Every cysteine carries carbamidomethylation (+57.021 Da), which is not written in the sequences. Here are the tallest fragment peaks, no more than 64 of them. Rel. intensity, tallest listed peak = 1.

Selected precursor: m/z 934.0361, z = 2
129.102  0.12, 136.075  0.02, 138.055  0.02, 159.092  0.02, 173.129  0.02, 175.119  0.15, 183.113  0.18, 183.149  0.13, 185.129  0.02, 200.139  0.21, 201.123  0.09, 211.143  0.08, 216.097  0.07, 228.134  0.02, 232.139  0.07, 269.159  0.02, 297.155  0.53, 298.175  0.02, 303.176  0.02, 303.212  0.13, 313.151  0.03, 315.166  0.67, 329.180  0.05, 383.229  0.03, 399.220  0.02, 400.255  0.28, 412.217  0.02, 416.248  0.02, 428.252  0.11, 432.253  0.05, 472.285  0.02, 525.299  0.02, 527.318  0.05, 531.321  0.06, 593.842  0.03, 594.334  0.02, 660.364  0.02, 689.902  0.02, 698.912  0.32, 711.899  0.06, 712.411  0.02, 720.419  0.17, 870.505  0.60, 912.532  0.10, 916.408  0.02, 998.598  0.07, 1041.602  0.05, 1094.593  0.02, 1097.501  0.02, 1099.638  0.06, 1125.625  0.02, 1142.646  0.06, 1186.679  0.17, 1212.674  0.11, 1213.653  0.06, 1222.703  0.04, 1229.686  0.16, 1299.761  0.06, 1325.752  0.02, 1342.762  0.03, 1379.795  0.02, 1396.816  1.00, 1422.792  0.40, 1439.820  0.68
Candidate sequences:
* VTNIPISTK(carb)PIEVEKR (prob. 85%)
Modified residues: carbamylation on K9 | Theoretical neutral mass: 1866.0575 Da | Explained intensity: 68% | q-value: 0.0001 | Source protein: Transglutaminase-like domain-containing protein (DPMN_165243, A0A9D4EVQ6) | Taxon: Dreissena polymorpha | Precursor neutral mass: 1866.058 Da
Peaks accounted for:
y12: 1439.82
b3: 315.17
y7: 870.51
b3-H2O: 297.16
y12-NH3: 1422.79
a4: 400.26
internal-NI-CO: 200.14
b2-H2O: 183.11
y12 2+: 720.42
y10: 1229.69
y1: 175.12
internal-IP-CO: 183.15
y2: 303.21
y10-NH3: 1212.67
b4: 428.25
b2: 201.12
internal-IP: 211.14
internal-TN: 216.10
y12-NH3 2+: 711.90
y4: 531.32
y9: 1142.65
internal-TNI: 329.18
y8: 1041.60
y3: 432.25
y11: 1342.76
internal-PIS: 298.18
b5: 525.30
internal-K(carb)P: 269.16
y9-NH3: 1125.63
y11-NH3: 1325.75
internal-NI: 228.13
a2: 173.13
y5: 660.36

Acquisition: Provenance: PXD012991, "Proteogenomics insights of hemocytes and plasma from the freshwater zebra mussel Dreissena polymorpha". The sample was prepared from Dreissena polymorpha. The digesting enzyme was trypsin. The measurements were made on Q Exactive.